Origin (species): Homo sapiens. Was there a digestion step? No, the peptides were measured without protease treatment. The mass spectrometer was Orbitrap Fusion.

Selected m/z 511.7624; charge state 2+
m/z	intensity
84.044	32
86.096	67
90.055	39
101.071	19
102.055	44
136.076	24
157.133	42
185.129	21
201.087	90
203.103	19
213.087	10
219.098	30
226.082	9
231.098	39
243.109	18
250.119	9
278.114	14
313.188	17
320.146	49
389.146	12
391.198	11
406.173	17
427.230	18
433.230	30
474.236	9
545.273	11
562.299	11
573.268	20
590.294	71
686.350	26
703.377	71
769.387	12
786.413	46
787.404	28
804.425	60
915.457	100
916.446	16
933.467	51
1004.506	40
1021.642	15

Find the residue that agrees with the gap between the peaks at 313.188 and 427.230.
A residue mass of 114.043, that of asparagine (N), matches the observed gap of 114.042.

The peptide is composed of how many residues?
9 residues.

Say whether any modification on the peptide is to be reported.
No, there is none to report.

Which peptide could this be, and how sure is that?
ALQNYLTEA
Certainty: near certain

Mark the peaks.
b8-H2O (915.457) | y2-H2O (201.087) | b6 (703.377) | b5 (590.294) | imm(L/I) (86.096) | b7 (804.425) | b8 (933.467) | y3 (320.146) | b7-H2O (786.413) | imm(E) (102.055) | a2 (157.133) | y1 (90.055) | internal TE (231.098) | imm(E-H2O) (84.044) | y4 (433.230) | y2 (219.098) | b7-NH3 (787.404) | b6-NH3 (686.350) | imm(Y) (136.076) | b2 (185.129) | b5-NH3 (573.268) | internal TE-CO (203.103) | imm(Q) (101.071) | internal QN (243.109) | b4 (427.230) | internal QNY (406.173) | b3 (313.188) | b8-NH3 (916.446) | internal NY (278.114) | internal NYL (391.198) | a5 (562.299) | internal TE-H2O (213.087) | internal NY-CO (250.119)

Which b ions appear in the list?
b2, b3, b4, b5, b6, b7 and b8.

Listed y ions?
y1, y2, y3 and y4.

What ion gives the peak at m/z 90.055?
The peak at m/z 90.055 is assigned to y1, which represents the last residue (A), charge 1+.